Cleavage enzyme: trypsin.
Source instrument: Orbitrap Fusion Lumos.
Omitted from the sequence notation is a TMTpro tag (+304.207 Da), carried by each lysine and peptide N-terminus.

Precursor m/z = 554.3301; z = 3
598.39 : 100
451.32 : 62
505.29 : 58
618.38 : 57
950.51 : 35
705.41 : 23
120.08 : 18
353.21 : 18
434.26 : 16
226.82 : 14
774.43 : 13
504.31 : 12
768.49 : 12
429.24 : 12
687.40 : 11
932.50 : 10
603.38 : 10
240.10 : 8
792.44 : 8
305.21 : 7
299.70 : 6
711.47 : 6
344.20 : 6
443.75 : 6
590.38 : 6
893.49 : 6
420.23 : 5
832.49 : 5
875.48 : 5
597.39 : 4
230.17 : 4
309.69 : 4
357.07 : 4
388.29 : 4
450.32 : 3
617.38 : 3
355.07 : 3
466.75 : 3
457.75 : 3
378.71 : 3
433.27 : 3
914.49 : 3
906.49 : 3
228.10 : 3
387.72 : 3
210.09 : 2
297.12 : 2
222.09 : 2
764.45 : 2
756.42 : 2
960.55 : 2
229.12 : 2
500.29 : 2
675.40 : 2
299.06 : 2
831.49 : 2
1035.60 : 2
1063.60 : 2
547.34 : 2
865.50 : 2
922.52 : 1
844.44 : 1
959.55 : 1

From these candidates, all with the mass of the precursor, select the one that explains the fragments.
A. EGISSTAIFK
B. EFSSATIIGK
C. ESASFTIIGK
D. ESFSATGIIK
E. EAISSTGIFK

Result: E, EAISSTGIFK. b and y ions matched to peaks: 7 for A, 2 for B, 2 for C, 2 for D and 13 for E.

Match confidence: 99%
Peak labels:
* 451.32 = y1
* 598.39 = y2
* 299.70 = y2²⁺
* 711.47 = y3
* 768.49 = y4
* 434.26 = b1
* 505.29 = b2
* 618.38 = b3
* 705.41 = b4
* 792.44 = b5
* 893.49 = b6
* 950.51 = b7
* 1063.60 = b8
* 687.40 = b4-H2O
* 774.43 = b5-H2O
* 875.48 = b6-H2O
* 932.50 = b7-H2O
* 590.38 = a3
* 764.45 = a5
* 865.50 = a6
* 1035.60 = a8
* 120.08 = immonium F
* 305.21 = whole tag